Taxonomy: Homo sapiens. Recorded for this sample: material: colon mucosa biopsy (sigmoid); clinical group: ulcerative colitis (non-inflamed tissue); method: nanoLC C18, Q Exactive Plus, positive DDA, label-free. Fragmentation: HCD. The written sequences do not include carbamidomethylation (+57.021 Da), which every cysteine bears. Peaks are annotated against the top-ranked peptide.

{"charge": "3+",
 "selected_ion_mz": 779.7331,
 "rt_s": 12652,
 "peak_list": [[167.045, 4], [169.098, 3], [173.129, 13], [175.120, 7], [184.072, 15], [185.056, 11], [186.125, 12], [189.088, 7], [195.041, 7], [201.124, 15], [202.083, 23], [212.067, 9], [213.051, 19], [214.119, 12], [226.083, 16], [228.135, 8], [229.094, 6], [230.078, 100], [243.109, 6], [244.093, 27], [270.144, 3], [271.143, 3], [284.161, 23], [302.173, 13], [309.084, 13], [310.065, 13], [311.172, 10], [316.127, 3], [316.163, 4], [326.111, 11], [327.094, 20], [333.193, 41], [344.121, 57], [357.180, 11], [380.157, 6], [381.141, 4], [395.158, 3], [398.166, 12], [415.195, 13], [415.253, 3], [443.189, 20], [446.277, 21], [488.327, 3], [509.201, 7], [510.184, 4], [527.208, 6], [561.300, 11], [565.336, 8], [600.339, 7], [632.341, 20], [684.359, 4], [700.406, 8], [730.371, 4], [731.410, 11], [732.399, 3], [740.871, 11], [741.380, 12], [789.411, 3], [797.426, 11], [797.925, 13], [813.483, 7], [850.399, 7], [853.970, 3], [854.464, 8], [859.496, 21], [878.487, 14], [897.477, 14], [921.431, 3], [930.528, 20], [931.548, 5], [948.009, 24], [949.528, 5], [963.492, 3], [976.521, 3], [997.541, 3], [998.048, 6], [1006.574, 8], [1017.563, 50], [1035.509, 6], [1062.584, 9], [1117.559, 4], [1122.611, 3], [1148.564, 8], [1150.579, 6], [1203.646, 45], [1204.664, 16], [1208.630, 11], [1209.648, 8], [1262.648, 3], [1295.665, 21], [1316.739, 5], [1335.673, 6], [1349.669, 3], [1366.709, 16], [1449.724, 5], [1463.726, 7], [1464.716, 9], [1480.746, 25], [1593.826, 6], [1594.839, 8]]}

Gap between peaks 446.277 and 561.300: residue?
Gap of 115.023 observed, consistent with residue mass 115.027 for aspartate (D).

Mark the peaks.
y2+ +WK (333.19); y3+ +L (446.28); y4+ +D (561.30); y5+ +A (632.34); y6+ +V (731.41); y7+ +F (878.49); y8+ +K (1006.57); y10+ +SD (1208.63); y11+ +S (1295.67); y12+ +A (1366.71); y13+ +N (1480.75); y13++ (740.87); y14+ +L (1593.83); y14++ (797.43); y15++ +L (853.97); y16++ +S (897.48); y17++ +T (948.01); y18++ +V (997.54); b2+ +ND (230.08); b3+ +N (344.12); b4+ +V (443.19); y2-NH3+ (316.16); y12-NH3+ (1349.67); y13-NH3+ (1463.73); b2-H2O+ (212.07); b2-NH3+ (213.05); b3-H2O+ (326.11); b3-NH3+ (327.09); b5-NH3+ (527.21); a2+ (202.08); a3+ (316.13); a4+ (415.20); internal-VT-CO (173.13); internal-NV-CO (186.13); internal-TS (189.09); internal-VT (201.12); internal-NV (214.12); internal-LN (228.14); internal-TSL-H2O (284.16); internal-TSL (302.17); internal-TSLL (415.25); y14++ 13C (797.93); y18++ 13C (998.05); y14+ 13C (1594.84)

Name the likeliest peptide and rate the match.
NDNVTSLLNASSDKFVADLWK
Estimated confidence: firm

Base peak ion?
Peak at m/z 230.078, assigned b2+: the first 2 residues (ND), charge 1+.

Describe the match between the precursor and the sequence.
Computed m/z 779.7289, giving +5.4 ppm error.

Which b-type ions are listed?
b2, b3 and b4.

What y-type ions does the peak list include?
y2, y3, y4, y5, y6, y7, y8, y10, y11, y12, y13, y14, y15, y16, y17 and y18.